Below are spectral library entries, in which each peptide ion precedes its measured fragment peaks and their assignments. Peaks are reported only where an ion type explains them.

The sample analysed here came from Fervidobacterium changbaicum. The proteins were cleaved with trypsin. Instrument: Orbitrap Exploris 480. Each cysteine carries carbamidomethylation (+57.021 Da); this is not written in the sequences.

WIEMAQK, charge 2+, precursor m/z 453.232
```
129.1021 <55> [y1-H2O],
130.0854 <16> [y1-NH3],
147.1125 <28> [y1],
159.0914 <100> [imm(W)],
257.1599 <13> [y2-H2O],
258.1449 <27> [y2-NH3],
272.1751 <81> [a2],
275.1720 <21> [y2],
300.1704 <6> [b2],
329.1822 <4> [y3-NH3],
331.1432 <12> [MAQ internal],
346.2082 <49> [y3],
374.1753 <6> [IEM internal],
444.7172 <6> [parent-NH3++],
477.2492 <19> [y4],
588.2812 <18> [y5-H2O],
606.2907 <50> [y5],
719.3742 <37> [y6]
```
ID confidence: secure, 99%

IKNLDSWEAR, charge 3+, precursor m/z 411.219
```
158.0927 <17> [y1-NH3],
159.0916 <100> [imm(W)],
175.1190 <65> [y1],
242.1871 <15> [b2],
246.1551 <77> [y2],
356.2272 <13> [b3],
357.1858 <13> [y3-H2O],
375.1973 <86> [y3],
471.2554 <13> [KNLD internal],
543.2732 <12> [y4-H2O],
561.2853 <59> [y4],
648.3082 <40> [y5],
671.3774 <15> [b6]
```
ID confidence: secure, 99%

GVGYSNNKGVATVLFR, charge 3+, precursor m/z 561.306
```
129.1022 <100> [a2],
136.0757 <22> [imm(Y)],
157.0975 <23> [b2],
175.1184 <8> [y1],
214.1180 <7> [b3],
435.2701 <15> [y3],
534.3417 <6> [y4],
635.3910 <9> [y5],
644.3668 <7> [y12-H2O++],
706.4210 <19> [y6],
754.8985 <7> [y14-NH3++],
763.4105 <22> [y14++],
862.5164 <27> [y8],
990.6120 <7> [y9]
```
ID confidence: secure, 99%

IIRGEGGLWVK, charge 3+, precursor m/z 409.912
```
129.1021 <100> [y1-H2O],
130.0859 <46> [y1-NH3],
147.1127 <77> [y1],
159.0912 <87> [imm(W)],
199.1807 <17> [a2],
228.1691 <7> [y2-H2O],
246.1805 <36> [y2],
432.2625 <19> [y3],
456.2576 <17> [IRGE internal],
501.2809 <25> [y9++],
548.8116 <6> [y10-H2O++],
557.8207 <84> [y10++],
569.3397 <9> [b5],
655.3879 <13> [a7],
659.3828 <9> [y6],
683.3840 <60> [b7],
768.4687 <9> [a8],
796.4590 <9> [b8]
```
ID confidence: secure, 99%

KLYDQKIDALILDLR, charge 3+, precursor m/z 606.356
```
136.0753 <41> [imm(Y)],
175.1184 <16> [y1],
216.0970 <10> [DQ-CO internal],
225.1588 <7> [b2-NH3],
242.1864 <7> [b2],
244.0925 <8> [DQ internal],
249.1602 <12> [LY-CO internal],
271.1770 <7> [y2-NH3],
277.1543 <7> [LY internal],
288.2027 <100> [y2],
403.2307 <10> [y3],
405.2515 <7> [b3],
407.1569 <6> [YDQ internal],
516.3126 <24> [y4],
520.2727 <11> [b4],
629.3987 <32> [y5],
631.2975 <6> [b5-NH3],
648.3298 <10> [b5],
742.4775 <18> [y6],
776.4332 <14> [b6],
788.4427 <7> [y13++],
813.5212 <21> [y7],
889.5146 <5> [b7],
928.5413 <49> [y8],
1041.6361 <19> [y9],
1169.7183 <7> [y10],
1188.6534 <7> [b10]
```
ID confidence: secure, 99%

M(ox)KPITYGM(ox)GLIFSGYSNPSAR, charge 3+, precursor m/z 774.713
```
120.0806 <51> [imm(F)],
136.0755 <90> [imm(Y)],
175.1177 <27> [y1],
430.2373 <34> [y4],
506.2296 <12> [b9++],
544.2756 <11> [y5],
631.3074 <26> [y6],
794.3809 <18> [y7],
807.4097 <11> [b7],
851.4032 <65> [y8],
938.4299 <90> [y9],
1011.4597 <28> [b9],
1085.4971 <100> [y10],
1096.5425 <12> [a10],
1124.5400 <23> [b10],
1198.5791 <39> [y11]
```
ID confidence: secure, 99%